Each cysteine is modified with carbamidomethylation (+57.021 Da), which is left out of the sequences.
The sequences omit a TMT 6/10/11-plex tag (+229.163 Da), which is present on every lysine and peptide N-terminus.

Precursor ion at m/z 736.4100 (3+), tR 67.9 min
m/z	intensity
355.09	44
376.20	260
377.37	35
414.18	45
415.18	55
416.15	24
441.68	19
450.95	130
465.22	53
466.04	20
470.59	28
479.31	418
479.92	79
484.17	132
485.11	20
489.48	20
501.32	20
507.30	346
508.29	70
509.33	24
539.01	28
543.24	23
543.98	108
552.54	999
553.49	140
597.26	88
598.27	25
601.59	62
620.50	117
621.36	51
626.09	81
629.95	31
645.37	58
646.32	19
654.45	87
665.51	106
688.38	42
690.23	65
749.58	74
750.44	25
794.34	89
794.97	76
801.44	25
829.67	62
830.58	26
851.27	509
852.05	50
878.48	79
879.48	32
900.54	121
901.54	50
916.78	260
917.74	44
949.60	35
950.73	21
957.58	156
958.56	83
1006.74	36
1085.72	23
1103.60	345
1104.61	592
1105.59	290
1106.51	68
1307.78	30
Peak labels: 376.20: y1 +K | 507.30: y2 +M | 620.50: y3 +L | 749.58: y4 +E | 878.48: y5 +E | 949.60: y6 +A | 1103.60: y8 +PG | 626.09: y9(2+) +F | 1307.78: y10 +G | 654.45: y10(2+) | 414.18: b2 +AI | 501.32: b3 +S | 645.37: b5 +SG | 900.54: b8 +ALA | 450.95: b8(2+) | 957.58: b9 +G | 479.31: b9(2+) | 1104.61: b10 +F | 629.95: b12(2+) +PG | 665.51: b13(2+) +A | 794.34: b15(2+) +EE | 851.27: b16(2+) +L | 916.78: b17(2+) +M | 543.98: b10-H2O(2+) | 688.38: a6 | 552.54: y8(2+) or b10(2+) | 377.37: y1+i | 508.29: y2+i | 621.36: y3+i | 646.32: b5+i | 750.44: y4+i | 879.48: y5+i | 901.54: b8+i | 950.73: y6+i | 958.56: b9+i | 1105.59: b10+i
Putative peptide: AISSGALAGFPGAEELMK (prob. 99%)
Molecular formula: C93[13C]8H165N21[15N]2O29S; Error: +0.4 ppm; Explained intensity: 81%; Cleavages seen: 12 of 17; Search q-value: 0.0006; From protein: ABC transporter domain-containing protein (PECAL_6P13960, A0A8J2X444); Species: Pelagomonas calceolata; Order not shown by the fragments: A1-I2, S4-G5, A6-A8, P11-G12

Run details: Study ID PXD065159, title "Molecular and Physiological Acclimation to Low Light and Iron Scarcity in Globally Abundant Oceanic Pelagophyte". Sample organism: Pelagomonas calceolata. Sample details: strain: CCMP1756; material: cells; medium: Aquil synthetic seawater; mixed conditions: iron replete, deplete and resupply at high and low light, day and night, plus pooled reference; fraction: 4. Enzyme: trypsin. Fragmentation: CID; instrument: LTQ Orbitrap Velos. Fragments were measured at unit resolution, so match them within 0.5 m/z.